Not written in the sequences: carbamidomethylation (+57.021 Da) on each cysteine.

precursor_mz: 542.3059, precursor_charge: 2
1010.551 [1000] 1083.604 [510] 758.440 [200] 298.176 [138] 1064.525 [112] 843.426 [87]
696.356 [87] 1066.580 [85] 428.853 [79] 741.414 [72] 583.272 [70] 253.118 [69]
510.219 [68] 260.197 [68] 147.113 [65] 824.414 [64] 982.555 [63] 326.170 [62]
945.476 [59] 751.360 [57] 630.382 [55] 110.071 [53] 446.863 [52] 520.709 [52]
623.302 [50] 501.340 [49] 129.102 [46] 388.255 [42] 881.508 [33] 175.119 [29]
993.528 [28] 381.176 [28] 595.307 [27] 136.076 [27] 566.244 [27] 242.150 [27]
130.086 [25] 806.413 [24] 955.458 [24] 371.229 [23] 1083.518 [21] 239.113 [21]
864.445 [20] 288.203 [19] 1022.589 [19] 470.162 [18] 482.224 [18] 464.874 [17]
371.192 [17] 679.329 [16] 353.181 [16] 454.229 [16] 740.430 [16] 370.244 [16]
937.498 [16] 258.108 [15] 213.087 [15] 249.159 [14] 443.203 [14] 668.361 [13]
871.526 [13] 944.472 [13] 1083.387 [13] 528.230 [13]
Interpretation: QPLEDLAGLK
Match probability: 0.50
Other contenders: QPLDELAGLK 0.05
The order of two neighbouring residues is in doubt.
Identified fragments for the first candidate: 147.113 is y1+; 260.197 is y2+; 388.255 is y4+; 501.340 is y5+; 583.272 is b5+; 696.356 is b6+; 824.414 is b8+; 937.498 is b9+; 129.102 is y1-H2O+; 130.086 is y1-NH3+; 370.244 is y4-H2O+; 371.229 is y4-NH3+; 566.244 is b5-NH3+; 679.329 is b6-NH3+; 668.361 is a6+; 1083.604 is precursor+

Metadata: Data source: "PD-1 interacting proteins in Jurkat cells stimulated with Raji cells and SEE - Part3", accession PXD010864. The biological material was derived from Homo sapiens. Affinity purification-mass spectrometry of Twin-Strep-tagged PD-1 expressed in Jurkat T cells to define the PD-1 interactome after contact with Raji B cells, with or without PD-L1 and the superantigen SEE. Cells were lysed before or 2 and 5 min after contact, with untagged PD-1 Jurkat cells as specificity controls, in three biological replicates. The runs here are peak lists from data-dependent runs used for spectral library building. Sample conditions: strain: Jurkat T cells with Raji B cells; material: cell lysate; extract: Strep-Tactin affinity purification of PD-1 complexes. Proteins were digested with trypsin. Instrument | Orbitrap Fusion Lumos. Fragment peaks have been charge-reduced to 1+ wherever their charge could be determined.